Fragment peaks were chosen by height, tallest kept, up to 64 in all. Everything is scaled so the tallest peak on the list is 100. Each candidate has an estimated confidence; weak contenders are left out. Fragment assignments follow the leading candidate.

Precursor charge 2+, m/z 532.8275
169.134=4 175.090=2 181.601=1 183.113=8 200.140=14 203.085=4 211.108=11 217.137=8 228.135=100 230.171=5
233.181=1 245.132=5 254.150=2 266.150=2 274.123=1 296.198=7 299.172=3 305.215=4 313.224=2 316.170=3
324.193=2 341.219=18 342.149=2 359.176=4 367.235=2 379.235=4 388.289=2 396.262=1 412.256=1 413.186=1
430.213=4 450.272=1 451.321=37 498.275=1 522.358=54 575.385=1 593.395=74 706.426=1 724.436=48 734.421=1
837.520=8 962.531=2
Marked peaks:
175.090  internal MA-CO
200.140  a2
203.085  internal MA
211.108  b2-NH3
217.137  internal IM-CO
228.135  b2
245.132  internal IM
274.123  internal MAA
305.215  tag ion
313.224  a3
316.170  internal IMA
324.193  b3-NH3
341.219  b3
359.176  internal NIM
430.213  internal NIMA
451.321  y1
522.358  y2
575.385  y3-H2O
593.395  y3
706.426  y4-H2O
724.436  y4
837.520  y5
Likeliest peptide: LNIMAAK[+304.2071] - confident, 99%
Mods: a TMTpro tag on K7 | Backbone bonds with an ion: 5 of 6 | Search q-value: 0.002 | Protein: Catenin alpha-1 (Ctnna1, P26231) | Protein's organism: Mus musculus | Measured neutral mass: 1063.640 Da

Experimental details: The analysed material came from Mus musculus. Experimental condition: multiplex: pooled TMTpro-16plex channels of mixed experimental conditions. Digestion of the proteins employed trypsin. Instrument: Orbitrap Eclipse; fragmentation: HCD.